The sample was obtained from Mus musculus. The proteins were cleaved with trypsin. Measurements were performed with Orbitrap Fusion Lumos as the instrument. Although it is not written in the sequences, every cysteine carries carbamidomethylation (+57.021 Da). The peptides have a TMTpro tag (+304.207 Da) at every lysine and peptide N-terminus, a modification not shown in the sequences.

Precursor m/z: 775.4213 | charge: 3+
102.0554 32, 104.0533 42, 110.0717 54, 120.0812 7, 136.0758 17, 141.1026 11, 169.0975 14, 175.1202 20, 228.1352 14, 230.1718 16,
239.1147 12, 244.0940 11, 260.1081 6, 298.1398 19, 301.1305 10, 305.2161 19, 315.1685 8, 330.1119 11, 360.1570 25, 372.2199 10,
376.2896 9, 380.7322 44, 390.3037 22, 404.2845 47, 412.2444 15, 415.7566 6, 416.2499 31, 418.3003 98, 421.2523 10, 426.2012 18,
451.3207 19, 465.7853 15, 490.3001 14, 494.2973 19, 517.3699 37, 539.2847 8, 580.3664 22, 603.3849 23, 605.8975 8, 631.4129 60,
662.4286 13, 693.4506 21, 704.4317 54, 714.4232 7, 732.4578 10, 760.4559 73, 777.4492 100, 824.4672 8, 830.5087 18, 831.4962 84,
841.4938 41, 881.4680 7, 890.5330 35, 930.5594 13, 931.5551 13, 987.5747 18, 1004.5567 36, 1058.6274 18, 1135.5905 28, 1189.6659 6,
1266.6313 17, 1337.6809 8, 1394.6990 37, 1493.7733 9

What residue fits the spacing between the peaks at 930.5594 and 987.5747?
Gap: 57.0153 | Match: glycine (G) | Residue mass: 57.0215

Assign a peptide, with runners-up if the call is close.
VLNEAVGAMMYHTITLTR [0.99]

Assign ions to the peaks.
102.0554 (immonium E); 104.0533 (immonium M); 110.0717 (immonium H); 136.0758 (immonium Y); 175.1202 (y1); 228.1352 (int LN); 239.1147 (int HT); 244.0940 (int NE); 260.1081 (int GAM); 301.1305 (int YH); 305.2161 (cleaved tag); 372.2199 (y3-NH3); 376.2896 (a1); 404.2845 (b1); 412.2444 (y7-H2O^2+); 421.2523 (y7^2+); 490.3001 (y4); 517.3699 (b2); 603.3849 (y5); 631.4129 (b3); 704.4317 (y6); 732.4578 (a4); 760.4559 (b4); 824.4672 (y7-NH3); 831.4962 (b5); 841.4938 (y7); 930.5594 (b6); 931.5551 (b6 isotope); 987.5747 (b7); 1004.5567 (y8); 1058.6274 (b8); 1135.5905 (y9); 1189.6659 (b9); 1266.6313 (y10); 1337.6809 (y11); 1394.6990 (y12); 1493.7733 (y13)

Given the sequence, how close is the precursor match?
Since the calculated m/z is 775.4190, the error works out to +2.9 ppm.

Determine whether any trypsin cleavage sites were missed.
None present.

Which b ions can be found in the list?
b1, b2, b3, b4, b5, b6, b7, b8 and b9.